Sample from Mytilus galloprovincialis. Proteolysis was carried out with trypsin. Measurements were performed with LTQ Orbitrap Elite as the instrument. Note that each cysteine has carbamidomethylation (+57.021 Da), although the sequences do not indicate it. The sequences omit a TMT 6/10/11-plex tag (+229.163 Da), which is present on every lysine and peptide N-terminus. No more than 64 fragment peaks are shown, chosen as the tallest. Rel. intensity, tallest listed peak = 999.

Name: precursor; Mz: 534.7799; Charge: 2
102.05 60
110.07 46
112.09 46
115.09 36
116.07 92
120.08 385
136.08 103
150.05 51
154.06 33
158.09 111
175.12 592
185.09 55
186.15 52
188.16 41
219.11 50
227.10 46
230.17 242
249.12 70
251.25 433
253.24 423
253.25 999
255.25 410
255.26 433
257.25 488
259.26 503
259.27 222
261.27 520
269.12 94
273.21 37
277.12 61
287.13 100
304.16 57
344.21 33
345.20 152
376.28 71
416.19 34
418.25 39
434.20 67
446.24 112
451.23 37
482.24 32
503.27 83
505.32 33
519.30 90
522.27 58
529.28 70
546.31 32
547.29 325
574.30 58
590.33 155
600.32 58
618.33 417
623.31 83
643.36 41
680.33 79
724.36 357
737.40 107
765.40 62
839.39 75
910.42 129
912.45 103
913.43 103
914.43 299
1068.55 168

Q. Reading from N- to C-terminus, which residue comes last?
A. R, that is, arginine.

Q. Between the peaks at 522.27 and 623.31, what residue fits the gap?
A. Gap: 101.04 | Match: threonine (T) | Residue mass: 101.05

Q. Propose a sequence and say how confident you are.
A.
1) DTTAFER (almost certain, 99%)

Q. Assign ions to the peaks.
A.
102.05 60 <imm(E)>
110.07 46 <?>
112.09 46 <imm(R-NH3)>
115.09 36 <?>
116.07 92 <?>
120.08 385 <imm(F)>
136.08 103 <?>
150.05 51 <?>
154.06 33 <?>
158.09 111 <y1-NH3>
175.12 592 <y1>
185.09 55 <?>
186.15 52 <?>
188.16 41 <?>
219.11 50 <?>
227.10 46 <?>
230.17 242 <cleaved tag>
249.12 70 <?>
251.25 433 <?>
253.24 423 <?>
253.25 999 <?>
255.25 410 <?>
255.26 433 <?>
257.25 488 <?>
259.26 503 <?>
259.27 222 <?>
261.27 520 <?>
269.12 94 <?>
273.21 37 <?>
277.12 61 <?>
287.13 100 <y2-NH3>
304.16 57 <y2>
344.21 33 <?>
345.20 152 <b1>
376.28 71 <?>
416.19 34 <?>
418.25 39 <a2>
434.20 67 <y3-NH3>
446.24 112 <b2>
451.23 37 <y3>
482.24 32 <?>
503.27 83 <?>
505.32 33 <?>
519.30 90 <a3>
522.27 58 <y4>
529.28 70 <b3-H2O>
546.31 32 <?>
547.29 325 <b3>
574.30 58 <?>
590.33 155 <a4>
600.32 58 <b4-H2O>
618.33 417 <b4>
623.31 83 <y5>
643.36 41 <?>
680.33 79 <?>
724.36 357 <y6>
737.40 107 <a5>
765.40 62 <b5>
839.39 75 <?>
910.42 129 <?>
912.45 103 <?>
913.43 103 <?>
914.43 299 <?>
1068.55 168 <parent>

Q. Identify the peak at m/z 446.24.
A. m/z: 446.24 | Ion: b2 | Description: the first 2 residues (DT), charge 1+